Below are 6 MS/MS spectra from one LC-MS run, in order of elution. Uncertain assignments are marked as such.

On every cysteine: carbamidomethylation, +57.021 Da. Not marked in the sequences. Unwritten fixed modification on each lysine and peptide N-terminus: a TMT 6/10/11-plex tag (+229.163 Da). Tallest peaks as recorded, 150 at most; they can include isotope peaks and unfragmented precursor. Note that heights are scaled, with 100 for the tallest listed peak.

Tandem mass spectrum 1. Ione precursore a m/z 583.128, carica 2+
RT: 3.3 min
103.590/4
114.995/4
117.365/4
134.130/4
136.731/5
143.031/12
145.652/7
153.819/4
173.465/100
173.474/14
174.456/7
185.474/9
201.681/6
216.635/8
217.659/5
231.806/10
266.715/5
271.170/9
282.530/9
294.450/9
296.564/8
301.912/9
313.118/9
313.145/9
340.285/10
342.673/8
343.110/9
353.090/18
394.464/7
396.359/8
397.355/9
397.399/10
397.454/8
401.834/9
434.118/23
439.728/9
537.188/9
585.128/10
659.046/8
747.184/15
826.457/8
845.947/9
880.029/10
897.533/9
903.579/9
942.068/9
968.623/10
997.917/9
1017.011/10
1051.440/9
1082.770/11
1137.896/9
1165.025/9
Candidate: none found
Neutral mass: 1164.241 Da

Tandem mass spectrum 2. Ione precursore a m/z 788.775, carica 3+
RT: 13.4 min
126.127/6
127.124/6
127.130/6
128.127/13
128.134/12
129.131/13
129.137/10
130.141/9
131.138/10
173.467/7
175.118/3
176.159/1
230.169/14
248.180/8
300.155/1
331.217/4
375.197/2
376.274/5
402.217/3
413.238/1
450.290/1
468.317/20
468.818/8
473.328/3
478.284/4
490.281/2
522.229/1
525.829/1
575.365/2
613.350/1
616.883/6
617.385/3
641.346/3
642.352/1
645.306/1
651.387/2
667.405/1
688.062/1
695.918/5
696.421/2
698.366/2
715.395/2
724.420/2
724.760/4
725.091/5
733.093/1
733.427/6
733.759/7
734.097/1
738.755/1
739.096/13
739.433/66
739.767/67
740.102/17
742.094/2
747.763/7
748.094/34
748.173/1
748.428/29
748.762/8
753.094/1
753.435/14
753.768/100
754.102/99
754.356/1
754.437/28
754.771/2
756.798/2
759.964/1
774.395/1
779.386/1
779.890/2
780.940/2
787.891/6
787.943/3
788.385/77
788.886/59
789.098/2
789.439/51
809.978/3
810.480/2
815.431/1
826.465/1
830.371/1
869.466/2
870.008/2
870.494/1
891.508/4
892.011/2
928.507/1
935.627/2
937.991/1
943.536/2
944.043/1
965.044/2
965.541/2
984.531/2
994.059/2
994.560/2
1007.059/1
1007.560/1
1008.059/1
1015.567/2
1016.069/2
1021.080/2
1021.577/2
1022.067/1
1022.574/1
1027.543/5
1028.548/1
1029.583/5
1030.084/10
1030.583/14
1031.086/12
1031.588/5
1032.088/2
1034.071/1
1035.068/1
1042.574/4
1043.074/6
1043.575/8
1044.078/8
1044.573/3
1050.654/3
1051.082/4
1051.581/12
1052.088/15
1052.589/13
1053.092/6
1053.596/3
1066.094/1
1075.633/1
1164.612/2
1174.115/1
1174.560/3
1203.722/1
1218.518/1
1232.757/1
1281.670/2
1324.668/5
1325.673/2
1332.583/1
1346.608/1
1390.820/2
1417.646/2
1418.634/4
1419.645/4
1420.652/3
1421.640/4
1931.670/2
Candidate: unidentified
Neutral mass: 2363.303 Da

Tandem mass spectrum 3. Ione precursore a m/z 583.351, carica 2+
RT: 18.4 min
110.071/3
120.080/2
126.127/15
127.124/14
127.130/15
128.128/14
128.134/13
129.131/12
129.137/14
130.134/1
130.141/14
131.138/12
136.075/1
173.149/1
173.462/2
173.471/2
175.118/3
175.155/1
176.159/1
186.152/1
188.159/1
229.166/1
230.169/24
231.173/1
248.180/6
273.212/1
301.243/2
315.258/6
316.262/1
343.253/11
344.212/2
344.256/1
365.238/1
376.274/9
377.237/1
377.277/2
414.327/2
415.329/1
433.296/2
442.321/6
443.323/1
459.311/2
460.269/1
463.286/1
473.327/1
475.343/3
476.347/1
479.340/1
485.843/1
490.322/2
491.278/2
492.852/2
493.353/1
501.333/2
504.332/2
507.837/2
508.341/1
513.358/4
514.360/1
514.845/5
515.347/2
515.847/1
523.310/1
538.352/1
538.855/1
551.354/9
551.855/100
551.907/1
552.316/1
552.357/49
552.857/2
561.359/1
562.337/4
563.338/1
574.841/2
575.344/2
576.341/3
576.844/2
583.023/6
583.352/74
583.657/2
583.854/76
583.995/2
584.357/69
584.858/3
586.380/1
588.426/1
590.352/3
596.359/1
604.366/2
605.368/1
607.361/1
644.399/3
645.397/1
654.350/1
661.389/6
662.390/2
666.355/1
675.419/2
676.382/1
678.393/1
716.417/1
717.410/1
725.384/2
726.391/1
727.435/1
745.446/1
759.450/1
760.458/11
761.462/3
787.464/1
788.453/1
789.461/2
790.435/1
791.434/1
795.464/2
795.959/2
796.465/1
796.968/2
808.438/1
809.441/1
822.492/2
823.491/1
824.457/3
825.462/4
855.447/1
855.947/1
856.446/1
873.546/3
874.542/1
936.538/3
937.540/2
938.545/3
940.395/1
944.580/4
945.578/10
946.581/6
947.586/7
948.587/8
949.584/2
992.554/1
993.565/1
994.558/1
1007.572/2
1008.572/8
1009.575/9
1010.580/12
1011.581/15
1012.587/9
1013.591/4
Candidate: FLGDAGK
Assignment confidence: 55%
Could also be: none
Neutral mass: 1164.687 Da
Peak annotations: 120.080 = imm(F), 126.127 = reporter ion, 127.124 = reporter ion, 127.130 = reporter ion, 128.128 = reporter ion, 128.134 = reporter ion, 129.131 = reporter ion, 129.137 = reporter ion, 130.134 = reporter ion, 130.141 = reporter ion, 131.138 = reporter ion, 230.169 = whole tag, 231.173 = whole tag M+1, 376.274 = y1, 377.237 = b1, 377.277 = y1 M+1, 433.296 = y2, 490.322 = b2, 504.332 = y3, 574.841 = precursor-NH3^2, 575.344 = precursor-NH3^2 M+1, 583.352 = precursor^2, 583.854 = precursor^2 M+1, 584.357 = precursor^2 M+2, 584.858 = precursor^2 M+3, 676.382 = y5, 789.461 = y6, 790.435 = b6, 791.434 = b6 M+1

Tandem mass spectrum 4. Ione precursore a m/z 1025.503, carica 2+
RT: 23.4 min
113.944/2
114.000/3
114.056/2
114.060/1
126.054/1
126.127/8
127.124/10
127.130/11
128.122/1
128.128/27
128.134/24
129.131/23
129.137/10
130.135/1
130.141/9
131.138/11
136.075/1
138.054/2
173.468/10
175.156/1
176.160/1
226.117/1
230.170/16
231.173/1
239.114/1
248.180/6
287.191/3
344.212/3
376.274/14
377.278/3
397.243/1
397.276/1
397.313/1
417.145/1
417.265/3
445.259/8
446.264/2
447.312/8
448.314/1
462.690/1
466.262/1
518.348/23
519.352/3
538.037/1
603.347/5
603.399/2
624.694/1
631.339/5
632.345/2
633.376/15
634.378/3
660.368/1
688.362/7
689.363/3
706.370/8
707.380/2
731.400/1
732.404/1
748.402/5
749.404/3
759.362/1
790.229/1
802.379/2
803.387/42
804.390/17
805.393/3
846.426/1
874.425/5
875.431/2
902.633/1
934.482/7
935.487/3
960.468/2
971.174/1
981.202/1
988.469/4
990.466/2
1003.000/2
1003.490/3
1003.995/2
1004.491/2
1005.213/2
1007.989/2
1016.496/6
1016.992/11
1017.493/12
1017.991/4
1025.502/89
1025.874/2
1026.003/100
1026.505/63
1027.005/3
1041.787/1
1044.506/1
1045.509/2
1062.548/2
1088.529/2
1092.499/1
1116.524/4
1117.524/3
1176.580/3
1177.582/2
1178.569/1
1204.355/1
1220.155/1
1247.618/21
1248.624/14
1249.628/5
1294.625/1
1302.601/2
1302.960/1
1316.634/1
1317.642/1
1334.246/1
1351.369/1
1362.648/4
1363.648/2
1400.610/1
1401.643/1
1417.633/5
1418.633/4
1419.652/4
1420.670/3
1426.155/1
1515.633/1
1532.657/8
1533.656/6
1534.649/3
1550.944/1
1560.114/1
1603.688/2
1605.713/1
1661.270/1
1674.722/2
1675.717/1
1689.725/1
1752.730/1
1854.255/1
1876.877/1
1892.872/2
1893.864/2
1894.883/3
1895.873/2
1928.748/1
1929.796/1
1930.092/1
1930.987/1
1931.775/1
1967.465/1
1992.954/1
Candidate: no reliable match
Neutral mass: 2048.991 Da

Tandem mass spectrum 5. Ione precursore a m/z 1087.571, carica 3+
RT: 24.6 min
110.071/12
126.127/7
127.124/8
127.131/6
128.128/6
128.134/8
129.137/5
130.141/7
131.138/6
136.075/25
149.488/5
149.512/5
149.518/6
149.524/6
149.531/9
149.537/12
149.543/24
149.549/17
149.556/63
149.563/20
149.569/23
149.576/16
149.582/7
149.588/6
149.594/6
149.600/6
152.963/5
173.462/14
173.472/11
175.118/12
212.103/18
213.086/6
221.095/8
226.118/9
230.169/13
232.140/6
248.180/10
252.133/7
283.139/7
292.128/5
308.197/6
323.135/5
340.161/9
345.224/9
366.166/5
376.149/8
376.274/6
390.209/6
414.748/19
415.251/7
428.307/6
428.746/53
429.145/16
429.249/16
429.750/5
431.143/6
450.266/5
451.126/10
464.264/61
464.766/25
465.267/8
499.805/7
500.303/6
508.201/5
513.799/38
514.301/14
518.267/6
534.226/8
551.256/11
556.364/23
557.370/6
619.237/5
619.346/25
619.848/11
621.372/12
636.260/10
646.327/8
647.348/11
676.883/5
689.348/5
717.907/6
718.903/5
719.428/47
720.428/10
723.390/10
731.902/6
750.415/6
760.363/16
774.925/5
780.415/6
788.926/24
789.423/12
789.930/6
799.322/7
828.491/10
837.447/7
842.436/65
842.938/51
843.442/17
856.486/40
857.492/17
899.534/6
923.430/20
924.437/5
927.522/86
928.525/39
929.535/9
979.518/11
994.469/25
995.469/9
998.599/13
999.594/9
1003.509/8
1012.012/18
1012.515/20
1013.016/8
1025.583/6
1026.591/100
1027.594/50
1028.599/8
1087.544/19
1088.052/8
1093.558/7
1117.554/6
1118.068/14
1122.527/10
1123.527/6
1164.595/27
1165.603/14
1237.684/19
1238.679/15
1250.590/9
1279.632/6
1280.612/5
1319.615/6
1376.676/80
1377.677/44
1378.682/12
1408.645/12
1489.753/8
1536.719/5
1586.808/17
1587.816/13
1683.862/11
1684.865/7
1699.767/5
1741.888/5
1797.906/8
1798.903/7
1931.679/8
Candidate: not identified
Neutral mass: 3259.691 Da

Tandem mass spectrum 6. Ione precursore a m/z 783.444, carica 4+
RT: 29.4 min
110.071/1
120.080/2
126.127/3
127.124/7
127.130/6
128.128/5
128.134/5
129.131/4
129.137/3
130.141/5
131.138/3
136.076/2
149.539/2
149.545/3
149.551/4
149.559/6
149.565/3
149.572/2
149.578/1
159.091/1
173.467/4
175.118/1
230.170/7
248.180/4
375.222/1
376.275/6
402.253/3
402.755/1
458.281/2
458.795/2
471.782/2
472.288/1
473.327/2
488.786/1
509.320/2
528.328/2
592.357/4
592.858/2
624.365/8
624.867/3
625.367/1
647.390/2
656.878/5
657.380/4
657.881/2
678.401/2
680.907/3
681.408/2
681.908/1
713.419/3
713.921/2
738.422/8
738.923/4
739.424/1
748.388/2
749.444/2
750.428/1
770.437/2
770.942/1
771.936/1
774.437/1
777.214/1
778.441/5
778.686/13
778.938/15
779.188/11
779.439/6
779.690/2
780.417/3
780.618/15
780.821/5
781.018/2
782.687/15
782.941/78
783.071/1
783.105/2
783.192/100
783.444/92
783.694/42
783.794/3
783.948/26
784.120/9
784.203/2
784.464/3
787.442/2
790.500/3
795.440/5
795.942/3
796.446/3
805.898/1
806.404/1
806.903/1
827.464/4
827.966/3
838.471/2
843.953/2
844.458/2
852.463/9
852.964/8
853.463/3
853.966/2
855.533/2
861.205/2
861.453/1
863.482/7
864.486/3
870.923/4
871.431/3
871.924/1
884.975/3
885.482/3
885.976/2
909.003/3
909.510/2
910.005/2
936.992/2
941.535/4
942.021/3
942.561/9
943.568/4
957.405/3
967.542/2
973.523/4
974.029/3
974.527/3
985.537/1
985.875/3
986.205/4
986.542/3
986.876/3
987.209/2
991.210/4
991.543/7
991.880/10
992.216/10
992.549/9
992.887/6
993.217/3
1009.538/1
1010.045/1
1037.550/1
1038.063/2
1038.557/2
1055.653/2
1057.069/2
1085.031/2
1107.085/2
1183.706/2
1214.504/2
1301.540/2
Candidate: no reliable match
Neutral mass: 3129.747 Da
Several fragments fit a peptide of similar m/z: ATLYANLASGAESGWDYSSR (3+, m/z 783.38): 175.118 = y1, 402.253 = b2, 678.401 = b4, 749.444 = b5, 863.482 = b6, 957.405 = y8, 1214.504 = y11, 1301.540 = y12

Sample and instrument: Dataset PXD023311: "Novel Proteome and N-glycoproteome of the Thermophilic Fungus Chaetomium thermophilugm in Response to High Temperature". The sample was sourced from Thermochaetoides thermophila. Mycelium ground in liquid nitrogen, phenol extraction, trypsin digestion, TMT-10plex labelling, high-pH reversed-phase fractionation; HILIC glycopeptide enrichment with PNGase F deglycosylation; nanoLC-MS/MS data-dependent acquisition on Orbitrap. The sample: strain: CGMCC 3.17990; material: mycelium; medium: CCM medium; time: 3 days growth; temperature: 30, 50 and 55 °C mixed in one TMT set; fraction: 8. Enzyme: trypsin. Mass spectrometer: Q Exactive Plus. Fragmentation method: HCD.